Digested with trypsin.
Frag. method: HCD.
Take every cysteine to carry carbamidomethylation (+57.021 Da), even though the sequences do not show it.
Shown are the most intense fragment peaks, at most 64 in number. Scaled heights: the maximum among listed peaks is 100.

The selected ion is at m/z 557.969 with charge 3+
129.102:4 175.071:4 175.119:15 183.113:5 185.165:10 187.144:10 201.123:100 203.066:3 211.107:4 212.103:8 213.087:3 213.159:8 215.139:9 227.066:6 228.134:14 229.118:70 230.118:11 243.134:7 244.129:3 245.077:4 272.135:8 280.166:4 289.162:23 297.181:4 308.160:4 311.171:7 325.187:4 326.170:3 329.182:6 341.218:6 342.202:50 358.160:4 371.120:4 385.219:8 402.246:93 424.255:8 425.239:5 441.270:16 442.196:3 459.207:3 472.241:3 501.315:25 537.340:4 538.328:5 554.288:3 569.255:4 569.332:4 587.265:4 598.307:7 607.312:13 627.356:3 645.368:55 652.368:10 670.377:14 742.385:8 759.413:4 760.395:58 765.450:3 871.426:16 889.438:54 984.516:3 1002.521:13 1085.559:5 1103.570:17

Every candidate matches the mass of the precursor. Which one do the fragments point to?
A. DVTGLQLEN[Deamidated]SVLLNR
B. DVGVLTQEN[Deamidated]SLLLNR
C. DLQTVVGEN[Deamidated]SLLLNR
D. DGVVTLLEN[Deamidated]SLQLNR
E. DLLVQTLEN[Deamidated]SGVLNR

Option E. How many b and y ions match? 3 for A, 3 for B, 4 for C, 4 for D and 14 for E.

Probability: 0.99
Fragment ions: 201.123 [a2]; 402.246 [y3]; 229.118 [b2]; 760.395 [y7]; 645.368 [y6]; 889.438 [y8]; 342.202 [b3]; 501.315 [y4]; 289.162 [y2]; 1103.570 [y10]; 441.270 [b4]; 871.426 [y8-18]; 175.119 [y1]; 228.134 [internal VQ]; 670.377 [b6]; 607.312 [y11-18^2]; 1002.521 [y9]; 185.165 [internal LV-28]; 187.144 [internal TL-28]; 652.368 [b6-18]; 215.139 [internal TL]; 272.135 [y2-17]; 385.219 [y3-17]; 742.385 [y7-18]; 213.159 [internal LV]; 311.171 [internal VQT-18]; 243.134 [internal LE]; 329.182 [internal VQT]; 341.218 [internal LVQ]; 227.066 [internal EN[Deamidated]-18]; 1085.559 [y10-18]; 358.160 [internal LEN[Deamidated]]; 211.107 [b2-18]; 175.071 [internal N[Deamidated]S-28]; 569.332 [b5]; 245.077 [internal EN[Deamidated]]; 765.450 [b7-18]; 472.241 [internal QTLE]; 627.356 [y6-18]; 459.207 [internal TLEN[Deamidated]]; 244.129 [internal SGV]; 984.516 [y9-18]; 203.066 [internal N[Deamidated]S]